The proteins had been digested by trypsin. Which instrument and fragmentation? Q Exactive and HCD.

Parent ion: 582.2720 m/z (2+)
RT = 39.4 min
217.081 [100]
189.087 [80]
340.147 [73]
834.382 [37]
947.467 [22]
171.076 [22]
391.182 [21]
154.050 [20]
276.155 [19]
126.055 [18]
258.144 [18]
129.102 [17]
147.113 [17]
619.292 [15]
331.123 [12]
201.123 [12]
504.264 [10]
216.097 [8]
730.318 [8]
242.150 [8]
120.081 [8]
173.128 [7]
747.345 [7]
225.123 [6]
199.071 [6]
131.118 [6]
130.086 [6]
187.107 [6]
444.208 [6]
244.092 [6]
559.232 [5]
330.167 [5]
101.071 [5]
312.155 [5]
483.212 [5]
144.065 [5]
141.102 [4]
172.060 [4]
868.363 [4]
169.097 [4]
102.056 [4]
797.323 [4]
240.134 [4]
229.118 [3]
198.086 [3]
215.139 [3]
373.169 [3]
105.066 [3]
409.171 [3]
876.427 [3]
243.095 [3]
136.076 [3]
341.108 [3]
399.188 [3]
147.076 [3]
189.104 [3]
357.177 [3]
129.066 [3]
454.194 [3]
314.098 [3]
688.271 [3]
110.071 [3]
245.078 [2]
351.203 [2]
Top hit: SELSQDIDEK
Estimated probability: 99%
Other contenders: none close
Modifications: none; Calculated mass: 1162.5354 Da; Error: -5.1 ppm; Intensity explained: 65%; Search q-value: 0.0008
Fragment matches:
217.081 → b2
189.087 → a2
834.382 → y7
947.467 → y8
391.182 → y3
276.155 → y2
258.144 → y2-H2O
129.102 → y1-H2O
147.113 → y1
619.292 → y5
331.123 → int SQD
201.123 → int LS
504.264 → y4
216.097 → int SQ
730.318 → y6-NH3
173.128 → int LS-CO
747.345 → y6
199.071 → b2-H2O
130.086 → y1-NH3
444.208 → int LSQD
244.092 → int QD
330.167 → b3
101.071 → Imm-Q
312.155 → b3-H2O
102.056 → Imm-E
229.118 → int DI
198.086 → int SQ-H2O
373.169 → y3-H2O
399.188 → b4-H2O
357.177 → int QDI
245.078 → int DE